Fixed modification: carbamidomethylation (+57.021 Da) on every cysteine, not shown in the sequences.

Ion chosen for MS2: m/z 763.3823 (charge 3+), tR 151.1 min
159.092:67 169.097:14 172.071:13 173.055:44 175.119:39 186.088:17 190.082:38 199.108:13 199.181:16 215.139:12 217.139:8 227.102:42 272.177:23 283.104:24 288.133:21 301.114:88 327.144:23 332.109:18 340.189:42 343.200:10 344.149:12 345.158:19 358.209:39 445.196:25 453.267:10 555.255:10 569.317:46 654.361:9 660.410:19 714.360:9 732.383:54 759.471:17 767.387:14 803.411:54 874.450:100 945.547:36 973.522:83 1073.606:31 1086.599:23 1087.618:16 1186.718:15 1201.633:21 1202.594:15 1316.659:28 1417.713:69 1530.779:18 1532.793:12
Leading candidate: DGQLGTWITDDIVAAYGSLHR, probability 99%
Formula: C101H154N28O33
Calculated monoisotopic mass: 2287.1233 Da
Backbone bonds with an ion: 13 of 20
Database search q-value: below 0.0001
Species: Cupriavidus metallidurans
Measured neutral mass: 2287.125 Da
Residues the ladder does not order: D1-G2, L4-W7, G17-H20
What each peak is:
159.092 67 immonium W
169.097 14 n/a
172.071 13 n/a
173.055 44 b2
175.119 39 y1
186.088 17 internal GQ
190.082 38 n/a
199.108 13 n/a
199.181 16 n/a
215.139 12 internal IT
217.139 8 n/a
227.102 42 n/a
272.177 23 n/a
283.104 24 b3-H2O
288.133 21 internal TW
301.114 88 b3
327.144 23 internal GTW-H2O
332.109 18 internal TDD
340.189 42 n/a
343.200 10 n/a
344.149 12 n/a
345.158 19 internal GTW
358.209 39 n/a
445.196 25 internal ITDD
453.267 10 n/a
555.255 10 n/a
569.317 46 y5
654.361 9 n/a
660.410 19 n/a
714.360 9 y6-H2O
732.383 54 y6
759.471 17 n/a
767.387 14 n/a
803.411 54 y7
874.450 100 y8
945.547 36 n/a
973.522 83 y9
1073.606 31 n/a
1086.599 23 y10
1087.618 16 n/a
1186.718 15 n/a
1201.633 21 y11
1202.594 15 n/a
1316.659 28 y12
1417.713 69 y13
1530.779 18 y14
1532.793 12 n/a

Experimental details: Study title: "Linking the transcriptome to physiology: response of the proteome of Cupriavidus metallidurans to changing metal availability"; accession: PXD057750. The biological material was derived from Cupriavidus metallidurans CH34. Conditions of this sample: medium: Tris-buffered mineral salt medium with sodium gluconate. Enzyme used for proteolysis: trypsin. The instrument in this experiment was Orbitrap Exploris 480; ions were fragmented by HCD.